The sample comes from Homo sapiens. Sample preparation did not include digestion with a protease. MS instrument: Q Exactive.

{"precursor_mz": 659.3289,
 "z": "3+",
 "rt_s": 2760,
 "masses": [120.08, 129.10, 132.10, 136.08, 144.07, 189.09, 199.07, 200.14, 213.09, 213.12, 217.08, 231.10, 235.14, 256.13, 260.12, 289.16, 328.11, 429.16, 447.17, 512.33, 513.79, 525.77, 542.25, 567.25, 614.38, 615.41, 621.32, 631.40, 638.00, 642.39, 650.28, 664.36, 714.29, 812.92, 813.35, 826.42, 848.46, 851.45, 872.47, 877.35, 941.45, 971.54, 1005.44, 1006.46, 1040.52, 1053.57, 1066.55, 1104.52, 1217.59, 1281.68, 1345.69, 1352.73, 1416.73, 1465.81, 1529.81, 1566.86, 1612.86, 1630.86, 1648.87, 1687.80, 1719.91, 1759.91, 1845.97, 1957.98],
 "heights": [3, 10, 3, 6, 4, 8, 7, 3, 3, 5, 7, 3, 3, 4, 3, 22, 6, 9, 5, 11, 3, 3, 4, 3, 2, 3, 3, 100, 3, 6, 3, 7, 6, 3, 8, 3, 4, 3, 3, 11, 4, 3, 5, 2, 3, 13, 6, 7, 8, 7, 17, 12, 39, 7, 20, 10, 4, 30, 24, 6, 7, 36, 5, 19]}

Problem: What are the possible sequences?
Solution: DTETIAKLVKYM[Oxidation]YDNR, firm

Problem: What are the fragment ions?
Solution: y2 (289.16); y4 (567.25); y5 (714.29); y6 (877.35); y7 (1005.44); y8 (1104.52); y9 (1217.59); y10 (1345.69); y11 (1416.73); y12 (1529.81); y13 (1630.86); y14 (1759.91); b2 (217.08); b4 (447.17); b8 (872.47); b9 (971.54); b14 (1687.80); y6-CH4SO (813.35); y7-CH4SO (941.45); y10-CH4SO (1281.68); y11-CH4SO (1352.73); y12-CH4SO (1465.81); y13-CH4SO (1566.86); y13-H2O (1612.86); b2-H2O (199.07); b3-H2O (328.11); b4-H2O (429.16); b5-H2O (542.25); a2 (189.09); precursor-CH4SO+++ (638.00); int AK (200.14); int TE-H2O (213.09); int TE (231.10); Imm-Y (136.08)

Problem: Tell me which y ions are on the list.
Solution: y2, y4, y5, y6, y7, y8, y9, y10, y11, y12, y13 and y14.

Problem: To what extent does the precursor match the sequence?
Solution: The m/z calculates to 659.3313, so the error is -3.6 ppm.

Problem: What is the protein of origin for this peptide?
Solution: Glutamine--fructose-6-phosphate aminotransferase [isomerizing] 1 (GFPT1, Q06210), residues 148 to 163.